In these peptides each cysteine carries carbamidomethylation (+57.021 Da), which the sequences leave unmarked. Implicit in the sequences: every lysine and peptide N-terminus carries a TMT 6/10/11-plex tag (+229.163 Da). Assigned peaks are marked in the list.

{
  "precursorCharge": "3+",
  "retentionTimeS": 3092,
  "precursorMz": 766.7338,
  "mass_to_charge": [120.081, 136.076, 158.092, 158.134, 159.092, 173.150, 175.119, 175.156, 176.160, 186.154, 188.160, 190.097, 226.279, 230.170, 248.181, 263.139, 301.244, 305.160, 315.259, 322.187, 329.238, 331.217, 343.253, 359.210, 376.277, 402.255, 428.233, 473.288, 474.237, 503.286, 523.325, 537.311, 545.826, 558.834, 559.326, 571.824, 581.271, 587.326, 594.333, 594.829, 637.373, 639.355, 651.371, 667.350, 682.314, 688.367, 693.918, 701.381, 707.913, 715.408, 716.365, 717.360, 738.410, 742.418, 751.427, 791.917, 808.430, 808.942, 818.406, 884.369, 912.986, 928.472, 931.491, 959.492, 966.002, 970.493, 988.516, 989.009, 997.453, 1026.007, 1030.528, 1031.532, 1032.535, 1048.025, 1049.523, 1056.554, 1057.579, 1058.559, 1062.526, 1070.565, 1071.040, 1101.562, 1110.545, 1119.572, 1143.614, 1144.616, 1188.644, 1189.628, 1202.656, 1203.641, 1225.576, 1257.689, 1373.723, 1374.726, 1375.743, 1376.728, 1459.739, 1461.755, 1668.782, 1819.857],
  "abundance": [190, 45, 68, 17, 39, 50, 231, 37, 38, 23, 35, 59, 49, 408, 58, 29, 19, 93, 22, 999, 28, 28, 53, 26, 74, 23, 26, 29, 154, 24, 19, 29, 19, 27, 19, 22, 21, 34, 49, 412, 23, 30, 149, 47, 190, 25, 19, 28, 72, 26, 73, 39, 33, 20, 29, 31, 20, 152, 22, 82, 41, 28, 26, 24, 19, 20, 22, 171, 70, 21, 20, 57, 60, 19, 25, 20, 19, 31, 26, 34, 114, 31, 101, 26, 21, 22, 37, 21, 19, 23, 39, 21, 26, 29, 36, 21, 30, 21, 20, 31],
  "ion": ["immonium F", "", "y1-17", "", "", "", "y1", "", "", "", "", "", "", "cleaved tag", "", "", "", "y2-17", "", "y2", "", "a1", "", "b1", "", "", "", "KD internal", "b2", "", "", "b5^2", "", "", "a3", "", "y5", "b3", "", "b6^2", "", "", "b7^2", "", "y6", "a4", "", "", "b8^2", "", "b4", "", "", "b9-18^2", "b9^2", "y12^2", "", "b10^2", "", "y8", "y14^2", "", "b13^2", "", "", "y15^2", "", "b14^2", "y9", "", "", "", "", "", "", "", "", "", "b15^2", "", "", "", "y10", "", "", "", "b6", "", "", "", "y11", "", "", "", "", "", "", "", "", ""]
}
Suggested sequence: T[Formyl]DLEKDIISDTSGDFR - 90%
Calculated mass: 2297.1793 Da; Error: +0.1 ppm; Explained intensity: 66%; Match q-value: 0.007; Precursor neutral mass: 2297.180 Da

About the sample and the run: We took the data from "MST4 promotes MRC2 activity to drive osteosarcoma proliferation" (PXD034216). The material is from Homo sapiens. Sample conditions: strain: SaOS-2; material: osteosarcoma cells; tmt mix: MST4 overexpression and empty vector control, three replicates each. Proteolysis was carried out with trypsin. The peptide ions were fragmented by HCD; the mass spectrometer was Orbitrap Fusion.